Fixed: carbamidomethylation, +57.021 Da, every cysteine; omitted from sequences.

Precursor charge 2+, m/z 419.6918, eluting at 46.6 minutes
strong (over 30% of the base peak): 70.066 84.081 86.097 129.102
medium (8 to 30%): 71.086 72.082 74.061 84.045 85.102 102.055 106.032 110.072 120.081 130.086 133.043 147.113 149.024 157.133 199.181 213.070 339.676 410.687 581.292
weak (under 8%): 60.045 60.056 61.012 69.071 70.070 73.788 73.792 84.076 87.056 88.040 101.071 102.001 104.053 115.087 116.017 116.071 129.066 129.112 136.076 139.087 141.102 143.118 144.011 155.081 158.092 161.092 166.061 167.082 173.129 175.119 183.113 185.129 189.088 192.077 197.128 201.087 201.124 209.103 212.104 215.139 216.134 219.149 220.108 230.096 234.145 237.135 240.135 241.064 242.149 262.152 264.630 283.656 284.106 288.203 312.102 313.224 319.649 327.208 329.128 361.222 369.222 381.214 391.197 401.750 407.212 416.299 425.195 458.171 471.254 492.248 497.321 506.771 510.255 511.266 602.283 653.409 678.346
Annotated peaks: 129.10 -> y1-H2O | 70.07 -> imm(P) | 84.08 -> imm(K-NH3) | 133.04 -> a1 | 339.68 -> y6++ | 120.08 -> imm(F) | 147.11 -> y1 | 84.05 -> imm(E-H2O) | 410.69 -> prec-H2O++ | 130.09 -> y1-NH3 | 581.29 -> y5 | 102.06 -> imm(E) | 381.21 -> y3 | 234.15 -> y2 | 678.35 -> y6 | 510.26 -> y4 | 60.05 -> imm(S) | 329.13 -> b3 | 230.10 -> a2 | 216.13 -> y2-H2O | 492.25 -> y4-H2O | 458.17 -> b4
Peptide: CPAEFSK
How sure: firm
Calculated mass: 837.3691 Da
Precursor error: -0.1 ppm
Explained intensity: 41%
Cleavages seen: 6 of 6
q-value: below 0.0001
Protein match: Lysozyme (NEMVEDRAFT_v1g242983, A7S5E7)
Measured neutral mass: 837.369 Da
Order not fixed by the main ion series: none

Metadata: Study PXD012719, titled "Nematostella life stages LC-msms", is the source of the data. The sample comes from Nematostella vectensis. Enzymatic digestion was performed using trypsin. Acquisition details: instrument Q Exactive, fragmentation HCD.